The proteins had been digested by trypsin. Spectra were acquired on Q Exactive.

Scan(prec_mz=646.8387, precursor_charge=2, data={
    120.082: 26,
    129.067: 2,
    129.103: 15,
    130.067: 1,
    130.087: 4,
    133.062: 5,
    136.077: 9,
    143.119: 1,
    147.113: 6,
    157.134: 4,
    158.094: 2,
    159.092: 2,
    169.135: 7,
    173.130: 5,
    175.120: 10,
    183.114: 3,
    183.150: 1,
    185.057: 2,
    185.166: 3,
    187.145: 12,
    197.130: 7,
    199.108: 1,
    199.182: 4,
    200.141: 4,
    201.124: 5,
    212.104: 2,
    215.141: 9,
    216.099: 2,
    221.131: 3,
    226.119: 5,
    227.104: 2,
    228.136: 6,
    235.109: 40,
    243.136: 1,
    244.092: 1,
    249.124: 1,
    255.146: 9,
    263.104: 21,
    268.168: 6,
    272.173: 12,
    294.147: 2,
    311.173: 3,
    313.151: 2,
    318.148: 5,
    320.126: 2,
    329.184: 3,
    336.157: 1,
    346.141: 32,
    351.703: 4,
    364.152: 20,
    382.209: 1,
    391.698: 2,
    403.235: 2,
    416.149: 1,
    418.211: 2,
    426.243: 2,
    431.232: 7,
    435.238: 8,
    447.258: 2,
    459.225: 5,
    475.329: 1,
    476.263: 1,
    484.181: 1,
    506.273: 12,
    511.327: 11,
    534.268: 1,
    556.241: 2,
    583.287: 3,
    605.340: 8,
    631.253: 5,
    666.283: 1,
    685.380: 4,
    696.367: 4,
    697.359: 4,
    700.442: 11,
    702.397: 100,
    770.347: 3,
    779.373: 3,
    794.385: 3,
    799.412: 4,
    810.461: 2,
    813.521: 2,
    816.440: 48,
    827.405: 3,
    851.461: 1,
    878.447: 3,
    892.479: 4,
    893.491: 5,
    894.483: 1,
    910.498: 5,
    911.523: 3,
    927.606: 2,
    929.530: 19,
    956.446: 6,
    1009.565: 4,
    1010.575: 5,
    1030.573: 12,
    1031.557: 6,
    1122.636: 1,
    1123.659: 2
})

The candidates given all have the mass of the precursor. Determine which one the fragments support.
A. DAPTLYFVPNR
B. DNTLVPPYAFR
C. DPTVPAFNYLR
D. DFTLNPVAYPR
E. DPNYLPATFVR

D fits best. The counts of b and y ions that match are 2 for A, 1 for B, 1 for C, 12 for D and 1 for E.

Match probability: 0.99
Fragment matches:
immonium F 120.082
immonium Y 136.077
y1-NH3 158.094
PV-CO internal 169.135
y1 175.120
TL-CO internal 187.145
PV internal 197.130
LN-CO internal 200.141
NP internal 212.104
TL internal 215.141
FT-CO internal 221.131
LN internal 228.136
a2 235.109
FT internal 249.124
y2-NH3 255.146
b2 263.104
PVA internal 268.168
y2 272.173
NPV internal 311.173
TLN internal 329.184
a3 336.157
b3-H2O 346.141
y6(2+) 351.703
b3 364.152
NPVA internal 382.209
y3-NH3 418.211
PVAY internal 431.232
y3 435.238
b4-H2O 459.225
y4 506.273
y5 605.340
y6 702.397
y7-NH3 799.412
y7 816.440
y8 929.530
y9 1030.573